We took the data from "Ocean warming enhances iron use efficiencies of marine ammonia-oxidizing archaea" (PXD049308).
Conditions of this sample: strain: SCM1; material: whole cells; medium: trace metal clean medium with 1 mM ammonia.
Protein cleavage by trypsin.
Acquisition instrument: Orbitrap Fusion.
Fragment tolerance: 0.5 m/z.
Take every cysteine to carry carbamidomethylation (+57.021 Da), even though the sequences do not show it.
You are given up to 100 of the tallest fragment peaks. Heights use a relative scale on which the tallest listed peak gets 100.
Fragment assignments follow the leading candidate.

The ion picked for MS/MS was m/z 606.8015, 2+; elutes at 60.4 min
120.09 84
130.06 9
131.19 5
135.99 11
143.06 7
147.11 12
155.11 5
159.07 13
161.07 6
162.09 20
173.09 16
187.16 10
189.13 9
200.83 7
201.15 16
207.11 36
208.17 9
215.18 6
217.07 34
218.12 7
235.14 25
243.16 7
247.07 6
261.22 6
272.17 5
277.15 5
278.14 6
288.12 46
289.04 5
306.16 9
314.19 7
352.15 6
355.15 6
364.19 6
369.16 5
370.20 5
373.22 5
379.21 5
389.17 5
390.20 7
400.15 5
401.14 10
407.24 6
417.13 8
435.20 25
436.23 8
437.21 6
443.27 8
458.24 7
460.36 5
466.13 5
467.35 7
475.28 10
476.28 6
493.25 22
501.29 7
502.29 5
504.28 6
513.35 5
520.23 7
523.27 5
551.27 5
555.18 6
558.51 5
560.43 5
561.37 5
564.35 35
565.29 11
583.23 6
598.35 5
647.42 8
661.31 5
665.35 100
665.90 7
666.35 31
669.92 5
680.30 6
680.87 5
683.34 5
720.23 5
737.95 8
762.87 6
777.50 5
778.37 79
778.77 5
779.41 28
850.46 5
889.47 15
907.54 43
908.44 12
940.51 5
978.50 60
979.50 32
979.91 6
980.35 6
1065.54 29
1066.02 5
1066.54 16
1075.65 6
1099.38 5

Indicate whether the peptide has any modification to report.
Modifications to report: none.

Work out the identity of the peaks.
y1-NH3: 130.06
y1: 147.11
a2: 207.11
b2-H2O: 217.07
b2: 235.14
y2-NH3: 261.22
b3-H2O: 288.12
b3: 306.16
y3: 379.21
a4: 407.24
b4-H2O: 417.13
b4: 435.20
y4: 436.23
y5-H2O: 475.28
y5: 493.25
a5: 520.23
y6: 564.35
y6+i: 565.29
y7-H2O: 647.42
y7: 665.35
b8: 777.50
y8: 778.37
y9-H2O: 889.47
y9: 907.54
y9+i: 908.44
y10: 978.50
y10+i: 979.50
y11: 1065.54
b11: 1066.54

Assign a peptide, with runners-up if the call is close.
FSAEITAGGTMK (0.99)

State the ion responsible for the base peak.
The signal at m/z 665.35 corresponds to y7, namely the last 7 residues (TAGGTMK), charge 1+.